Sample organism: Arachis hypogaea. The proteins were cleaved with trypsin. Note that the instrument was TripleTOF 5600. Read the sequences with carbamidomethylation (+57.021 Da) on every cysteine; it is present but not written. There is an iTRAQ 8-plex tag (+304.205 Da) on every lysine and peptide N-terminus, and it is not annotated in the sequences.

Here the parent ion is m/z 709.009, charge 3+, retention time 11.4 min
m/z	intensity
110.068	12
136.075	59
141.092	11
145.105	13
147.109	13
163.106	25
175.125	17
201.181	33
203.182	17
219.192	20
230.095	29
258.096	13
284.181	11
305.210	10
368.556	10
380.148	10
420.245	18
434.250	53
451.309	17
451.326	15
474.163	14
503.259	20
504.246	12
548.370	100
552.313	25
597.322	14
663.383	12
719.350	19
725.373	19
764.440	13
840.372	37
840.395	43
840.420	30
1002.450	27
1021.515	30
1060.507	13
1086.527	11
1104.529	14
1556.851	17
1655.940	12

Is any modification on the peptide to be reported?
No reportable modification.

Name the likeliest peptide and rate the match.
EYQDYTPCTDPK (99%)

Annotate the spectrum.
451.326	y(1)+
548.370	y(2)+
663.383	y(3)+
764.440	y(4)+
1021.515	y(6)+
434.250	b(1)+
597.322	b(2)+
725.373	b(3)+
840.395	b(4)+
1104.529	b(6)+
474.163	int. PCTD
136.075	immonium Y
305.210	cleaved tag

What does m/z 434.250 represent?
mz=434.250; ion=b(1)+; description=the first residue (E), charge 1+